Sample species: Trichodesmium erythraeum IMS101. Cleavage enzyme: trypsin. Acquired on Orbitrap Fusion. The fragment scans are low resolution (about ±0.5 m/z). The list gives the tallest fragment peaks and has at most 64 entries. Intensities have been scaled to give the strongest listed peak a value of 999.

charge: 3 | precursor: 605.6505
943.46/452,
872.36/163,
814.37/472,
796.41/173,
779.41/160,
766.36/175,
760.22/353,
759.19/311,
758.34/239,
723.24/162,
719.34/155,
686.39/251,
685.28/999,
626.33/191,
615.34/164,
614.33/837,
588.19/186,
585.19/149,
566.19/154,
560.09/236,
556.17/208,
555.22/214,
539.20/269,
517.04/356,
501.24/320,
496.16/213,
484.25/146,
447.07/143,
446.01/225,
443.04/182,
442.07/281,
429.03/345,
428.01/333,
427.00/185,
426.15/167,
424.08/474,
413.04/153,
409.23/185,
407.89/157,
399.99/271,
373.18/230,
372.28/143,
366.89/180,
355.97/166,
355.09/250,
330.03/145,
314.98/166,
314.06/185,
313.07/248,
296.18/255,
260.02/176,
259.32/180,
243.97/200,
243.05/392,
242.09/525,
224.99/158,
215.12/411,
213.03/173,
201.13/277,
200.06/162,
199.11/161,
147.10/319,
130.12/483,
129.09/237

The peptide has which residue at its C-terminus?
K, that is, lysine.

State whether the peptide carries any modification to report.
No, none to report.

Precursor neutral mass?
1813.930 Da [(m/z − 1.00728) × 3].

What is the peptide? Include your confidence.
ELAQDSDLEEAIQLIK
P(correct): 99%

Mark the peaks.
147.10 -> y1 | 215.12 -> a2 | 224.99 -> b2-H2O | 242.09 -> y2-H2O | 260.02 -> y2 | 373.18 -> y3 | 407.89 -> y7(2+) | 424.08 -> b4-H2O | 442.07 -> b4 | 484.25 -> y4-NH3 | 501.24 -> y4 | 539.20 -> b5-H2O | 566.19 -> b10(2+) | 614.33 -> y5 | 615.34 -> y5+i | 685.28 -> y6 | 686.39 -> y6+i | 759.19 -> b7 | 796.41 -> y7-H2O | 814.37 -> y7 | 872.36 -> b8 | 943.46 -> y8